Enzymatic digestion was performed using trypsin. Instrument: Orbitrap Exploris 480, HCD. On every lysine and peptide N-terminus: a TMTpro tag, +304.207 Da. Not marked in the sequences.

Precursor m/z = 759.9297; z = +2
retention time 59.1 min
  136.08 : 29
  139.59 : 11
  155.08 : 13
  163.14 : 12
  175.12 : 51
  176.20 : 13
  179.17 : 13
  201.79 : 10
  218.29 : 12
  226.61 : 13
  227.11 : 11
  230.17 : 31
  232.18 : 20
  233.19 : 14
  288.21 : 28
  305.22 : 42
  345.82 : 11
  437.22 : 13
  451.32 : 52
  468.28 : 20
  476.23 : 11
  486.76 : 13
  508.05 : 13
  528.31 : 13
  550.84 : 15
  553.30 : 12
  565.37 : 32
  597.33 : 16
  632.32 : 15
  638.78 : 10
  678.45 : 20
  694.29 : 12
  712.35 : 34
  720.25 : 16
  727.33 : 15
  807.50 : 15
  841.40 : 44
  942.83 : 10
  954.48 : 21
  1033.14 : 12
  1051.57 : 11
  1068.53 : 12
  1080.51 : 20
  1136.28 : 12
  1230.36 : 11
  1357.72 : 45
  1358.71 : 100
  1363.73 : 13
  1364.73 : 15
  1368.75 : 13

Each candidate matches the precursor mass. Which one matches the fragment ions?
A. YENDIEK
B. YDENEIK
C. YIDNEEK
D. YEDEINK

Answer: D

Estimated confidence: high, 90%
Ion assignments: imm. Y at 136.08; intact tag at 305.22; y1 at 451.32; b1 at 468.28; y2 at 565.37; b2 at 597.33; y3 at 678.45; b3 at 712.35; y4 at 807.50; b4 at 841.40; b5 at 954.48; y6 at 1051.57; b6 at 1068.53